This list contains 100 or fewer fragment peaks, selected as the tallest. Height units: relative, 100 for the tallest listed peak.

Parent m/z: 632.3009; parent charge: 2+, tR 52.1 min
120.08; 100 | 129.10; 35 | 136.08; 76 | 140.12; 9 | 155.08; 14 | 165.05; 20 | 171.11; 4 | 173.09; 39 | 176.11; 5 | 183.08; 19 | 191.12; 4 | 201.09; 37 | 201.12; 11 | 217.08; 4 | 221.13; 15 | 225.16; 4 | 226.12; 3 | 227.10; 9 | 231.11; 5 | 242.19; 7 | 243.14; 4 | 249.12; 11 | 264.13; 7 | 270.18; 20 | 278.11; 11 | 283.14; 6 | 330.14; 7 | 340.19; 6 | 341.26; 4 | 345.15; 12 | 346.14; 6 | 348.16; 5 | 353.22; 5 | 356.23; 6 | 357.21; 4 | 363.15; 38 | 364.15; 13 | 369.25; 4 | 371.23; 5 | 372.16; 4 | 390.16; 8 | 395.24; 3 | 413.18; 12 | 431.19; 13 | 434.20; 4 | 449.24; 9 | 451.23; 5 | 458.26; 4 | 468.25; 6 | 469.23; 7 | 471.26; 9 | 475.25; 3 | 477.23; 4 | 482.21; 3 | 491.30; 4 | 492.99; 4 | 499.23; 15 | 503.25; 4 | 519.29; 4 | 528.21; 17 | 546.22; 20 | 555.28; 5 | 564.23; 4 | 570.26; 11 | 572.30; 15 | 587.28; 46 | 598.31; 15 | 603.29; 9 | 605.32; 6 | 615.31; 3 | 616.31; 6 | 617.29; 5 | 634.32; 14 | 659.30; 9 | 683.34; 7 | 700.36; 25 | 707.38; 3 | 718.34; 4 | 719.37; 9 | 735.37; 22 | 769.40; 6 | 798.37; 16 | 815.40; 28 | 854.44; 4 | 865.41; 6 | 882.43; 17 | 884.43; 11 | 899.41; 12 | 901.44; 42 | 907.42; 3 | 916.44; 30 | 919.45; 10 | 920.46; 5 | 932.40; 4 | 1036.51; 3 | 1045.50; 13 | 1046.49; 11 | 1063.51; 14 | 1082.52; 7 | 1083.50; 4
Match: EAFTDIKNYY
Posterior probability: 0.99
Alternative assignments: -
Modified residues: none; Molecular formula: C59H82N12O19; Share of listed intensity explained: 50%; Backbone bonds with an ion: 7 of 9; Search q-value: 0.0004; Source protein: Dynein regulatory complex subunit 4 (GAS8, O95995); Location: 228-237
Ions assigned: 345.15 is y2; 587.28 is y4; 700.36 is y5; 815.40 is y6; 916.44 is y7; 1063.51 is y8; 201.09 is b2; 348.16 is b3; 564.23 is b5; 919.45 is b8; 1082.52 is b9; 570.26 is y4-NH3; 683.34 is y5-NH3; 798.37 is y6-NH3; 899.41 is y7-NH3; 1045.50 is y8-H2O; 1046.49 is y8-NH3; 183.08 is b2-H2O; 431.19 is b4-H2O; 546.22 is b5-H2O; 659.30 is b6-H2O; 901.44 is b8-H2O; 451.23 is b8-H2O^2+; 173.09 is a2; 217.08 is internal TD; 221.13 is internal FT-CO; 231.11 is internal FT-H2O; 242.19 is internal IK; 249.12 is internal FT; 278.11 is internal NY; 346.14 is internal FTD-H2O; 356.23 is internal IKN; 357.21 is internal DIK; 364.15 is internal FTD; 458.26 is internal TDIK; 471.26 is internal DIKN; 477.23 is internal FTDI; 519.29 is internal IKNY; 136.08 is immonium Y

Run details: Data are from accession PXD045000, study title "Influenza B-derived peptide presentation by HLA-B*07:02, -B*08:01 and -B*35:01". The sample analysed here came from Homo sapiens. Conditions of this sample: strain: C1R.B*35:01; material: B-lymphoblastoid cells; genotype: transfected with HLA-B*35:01; treatment: uninfected; extract: HLA class I peptides immunopurified with W6/32 antibody; fraction: pool 9. Protease digestion: not performed. Acquisition instrument: Q Exactive.